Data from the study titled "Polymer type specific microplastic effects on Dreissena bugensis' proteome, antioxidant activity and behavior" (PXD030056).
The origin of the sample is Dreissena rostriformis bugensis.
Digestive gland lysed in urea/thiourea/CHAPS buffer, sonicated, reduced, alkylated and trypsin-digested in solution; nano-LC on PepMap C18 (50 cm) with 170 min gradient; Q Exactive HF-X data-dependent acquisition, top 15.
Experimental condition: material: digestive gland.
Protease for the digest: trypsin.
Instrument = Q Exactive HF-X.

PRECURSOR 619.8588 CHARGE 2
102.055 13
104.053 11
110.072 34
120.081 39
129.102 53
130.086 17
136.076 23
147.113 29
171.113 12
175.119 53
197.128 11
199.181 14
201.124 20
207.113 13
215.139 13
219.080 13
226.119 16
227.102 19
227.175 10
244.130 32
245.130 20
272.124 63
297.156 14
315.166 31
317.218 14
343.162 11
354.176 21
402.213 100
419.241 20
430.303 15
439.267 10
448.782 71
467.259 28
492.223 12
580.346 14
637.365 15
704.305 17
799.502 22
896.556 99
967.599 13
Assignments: y1-H2O 129.102, y1-NH3 130.086, y1 147.113, internal-APG 226.119, a3 244.130, b3 272.124, internal-APGA 297.156, a4 315.166, y3 317.218, b4 343.162, internal-PGAQ 354.176, y4 430.303, y9²⁺ 448.782, internal-PGAQI 467.259, internal-PGAQII 580.346, y8 799.502, y9 896.556, y10 967.599
Sequences that fit:
#1 N[+0.9840]GVAPGAQIIGIK (highly likely)
Mods: deamidation on N1 | Calculated monoisotopic mass: 1237.7030 Da | Precursor error: +0.0 ppm | Share of listed intensity explained: 53% | Bonds covered: 6 of 12 | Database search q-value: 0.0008